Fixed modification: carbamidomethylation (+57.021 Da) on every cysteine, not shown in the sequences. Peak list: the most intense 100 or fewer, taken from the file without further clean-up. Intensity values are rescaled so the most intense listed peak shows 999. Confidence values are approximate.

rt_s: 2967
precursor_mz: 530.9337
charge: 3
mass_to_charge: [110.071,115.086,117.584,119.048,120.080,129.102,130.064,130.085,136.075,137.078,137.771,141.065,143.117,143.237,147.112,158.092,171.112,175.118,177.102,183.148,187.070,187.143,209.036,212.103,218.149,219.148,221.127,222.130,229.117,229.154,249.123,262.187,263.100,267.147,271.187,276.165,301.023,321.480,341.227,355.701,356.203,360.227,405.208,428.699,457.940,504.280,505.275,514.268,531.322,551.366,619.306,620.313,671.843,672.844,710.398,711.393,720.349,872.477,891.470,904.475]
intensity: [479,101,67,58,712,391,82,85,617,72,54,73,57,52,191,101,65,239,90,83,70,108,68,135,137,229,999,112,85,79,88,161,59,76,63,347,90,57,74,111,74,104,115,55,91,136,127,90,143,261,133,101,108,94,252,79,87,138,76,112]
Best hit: TFFDAHGEQVVAAAK
Match probability: 90%
Calculated monoisotopic mass: 1589.7838 Da | Error: -2.8 ppm | Share of listed intensity explained: 40% | Cleavages seen: 6 of 14 | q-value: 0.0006 | From protein: Phosphoheptose isomerase (gmhA, A0A088ND31) | Species: Nitrospira moscoviensis
Labelled peaks: 110.071 (immonium H), 120.080 (immonium F), 129.102 (y(1)-H2O), 130.085 (y(1)-NH3), 147.112 (y(1)), 218.149 (y(2)), 221.127 (a(2)), 222.130 (a(2) M+1), 249.123 (b(2)), 360.227 (y(4)), 505.275 (y(10)++), 671.843 (y(13)++), 872.477 (y(9))

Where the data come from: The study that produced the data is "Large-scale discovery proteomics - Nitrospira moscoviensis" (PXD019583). Biological source: Nitrospira moscoviensis. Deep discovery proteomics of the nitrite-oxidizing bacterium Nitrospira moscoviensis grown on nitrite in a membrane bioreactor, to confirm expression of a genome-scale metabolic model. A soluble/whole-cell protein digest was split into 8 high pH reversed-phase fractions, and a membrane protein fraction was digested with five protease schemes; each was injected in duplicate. Experimental condition: run type: fraction series; strain: M-1; genome: NZ_CP011801.1; material: cells; medium: NOB mineral salts medium with nitrite; setting: membrane bioreactor, steady state; extract: soluble protein fraction, high pH reversed-phase fractionated; fraction: high pH fraction 8. Proteolysis was carried out with trypsin. The mass spectrometer used for acquisition was Q Exactive.